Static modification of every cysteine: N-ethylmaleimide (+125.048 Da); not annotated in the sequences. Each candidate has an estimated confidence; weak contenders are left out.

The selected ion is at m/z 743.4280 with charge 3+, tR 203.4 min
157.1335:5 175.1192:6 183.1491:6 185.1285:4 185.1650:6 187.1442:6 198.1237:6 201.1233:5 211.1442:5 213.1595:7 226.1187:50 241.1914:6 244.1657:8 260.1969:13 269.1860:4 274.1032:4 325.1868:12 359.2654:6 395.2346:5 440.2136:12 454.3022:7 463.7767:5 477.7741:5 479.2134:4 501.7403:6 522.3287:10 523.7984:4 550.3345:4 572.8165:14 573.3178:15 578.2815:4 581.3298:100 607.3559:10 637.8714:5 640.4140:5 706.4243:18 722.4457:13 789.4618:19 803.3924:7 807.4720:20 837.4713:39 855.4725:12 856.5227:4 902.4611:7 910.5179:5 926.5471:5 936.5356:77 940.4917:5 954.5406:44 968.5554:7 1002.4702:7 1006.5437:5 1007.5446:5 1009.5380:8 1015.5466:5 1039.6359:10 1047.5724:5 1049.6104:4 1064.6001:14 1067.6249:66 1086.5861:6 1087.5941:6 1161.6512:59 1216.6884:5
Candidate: VLVTHGVTFLPQVDSIYVIK [99%]
PTMs: none; Intensity explained: 81%; Cleavages seen: 14 of 19; Source protein: ABC-type glutathione-S-conjugate transporter (MRP, Q7KTC0); Location: 826-845; Protein's organism: Drosophila melanogaster; Precursor neutral mass: 2227.262 Da
Fragment matches:
157.1335 5 ?
175.1192 6 ?
183.1491 6 LP-CO internal
185.1285 4 ?
185.1650 6 a2
187.1442 6 ?
198.1237 6 PQ-CO internal
201.1233 5 VT internal
211.1442 5 LP internal
213.1595 7 b2
226.1187 50 PQ internal
241.1914 6 ?
244.1657 8 ?
260.1969 13 y2
269.1860 4 ?
274.1032 4 ?
325.1868 12 PQV internal
359.2654 6 y3
395.2346 5 b8-H2O++
440.2136 12 PQVD internal
454.3022 7 ?
463.7767 5 ?
477.7741 5 b9++
479.2134 4 DSIY internal
501.7403 6 ?
522.3287 10 y4
523.7984 4 y9-H2O++
550.3345 4 b5
572.8165 14 y10-NH3++
573.3178 15 y10-NH3++ 13C
578.2815 4 ?
581.3298 100 y10++
607.3559 10 b6
637.8714 5 y11++
640.4140 5 ?
706.4243 18 b7
722.4457 13 y6
789.4618 19 b8-H2O
803.3924 7 ?
807.4720 20 b8
837.4713 39 y7
855.4725 12 ?
856.5227 4 ?
902.4611 7 ?
910.5179 5 ?
926.5471 5 a9
936.5356 77 y8
940.4917 5 ?
954.5406 44 b9
968.5554 7 ?
1002.4702 7 ?
1006.5437 5 ?
1007.5446 5 ?
1009.5380 8 ?
1015.5466 5 ?
1039.6359 10 a10
1047.5724 5 y9-NH3
1049.6104 4 b10-H2O
1064.6001 14 y9
1067.6249 66 b10
1086.5861 6 ?
1087.5941 6 ?
1161.6512 59 y10
1216.6884 5 ?

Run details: Sample: Drosophila melanogaster. The enzyme used for digestion was trypsin. Instrument = Q Exactive Plus; fragmentation = HCD.